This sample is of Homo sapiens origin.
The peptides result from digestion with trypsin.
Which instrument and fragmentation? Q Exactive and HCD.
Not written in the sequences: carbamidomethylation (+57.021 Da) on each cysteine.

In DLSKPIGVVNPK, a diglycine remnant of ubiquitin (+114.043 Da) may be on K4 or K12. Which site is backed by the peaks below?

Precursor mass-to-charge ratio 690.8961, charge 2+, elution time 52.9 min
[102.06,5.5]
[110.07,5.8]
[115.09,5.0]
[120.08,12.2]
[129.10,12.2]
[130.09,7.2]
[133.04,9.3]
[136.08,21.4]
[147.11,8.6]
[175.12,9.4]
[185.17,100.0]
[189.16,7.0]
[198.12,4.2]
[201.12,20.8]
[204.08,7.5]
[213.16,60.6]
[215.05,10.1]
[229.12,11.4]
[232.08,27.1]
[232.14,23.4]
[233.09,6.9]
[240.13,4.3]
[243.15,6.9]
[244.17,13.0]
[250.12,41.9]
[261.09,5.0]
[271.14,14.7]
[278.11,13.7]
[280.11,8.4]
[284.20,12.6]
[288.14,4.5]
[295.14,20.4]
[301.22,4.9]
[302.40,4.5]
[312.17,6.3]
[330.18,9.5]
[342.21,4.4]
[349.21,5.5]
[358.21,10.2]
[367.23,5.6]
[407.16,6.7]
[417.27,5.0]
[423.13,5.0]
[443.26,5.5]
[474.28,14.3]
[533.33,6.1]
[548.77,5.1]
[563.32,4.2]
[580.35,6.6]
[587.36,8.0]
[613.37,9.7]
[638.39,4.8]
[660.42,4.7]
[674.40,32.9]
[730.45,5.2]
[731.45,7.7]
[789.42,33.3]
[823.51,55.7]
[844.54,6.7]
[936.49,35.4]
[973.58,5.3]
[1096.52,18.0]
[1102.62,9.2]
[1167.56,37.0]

On the basis of y2 at 244.17, y6 at 613.37 and y8 at 823.51, the site that fits is K4, not K12. Site: K4. Peptide: DLSK[GG]PIGVVNPK.

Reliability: 0.99
Labelled peaks:
- 147.11: y1
- 244.17: y2
- 358.21: y3
- 613.37: y6
- 823.51: y8
- 533.33: y9++
- 229.12: b2
- 129.10: y1-H2O
- 130.09: y1-NH3
- 201.12: a2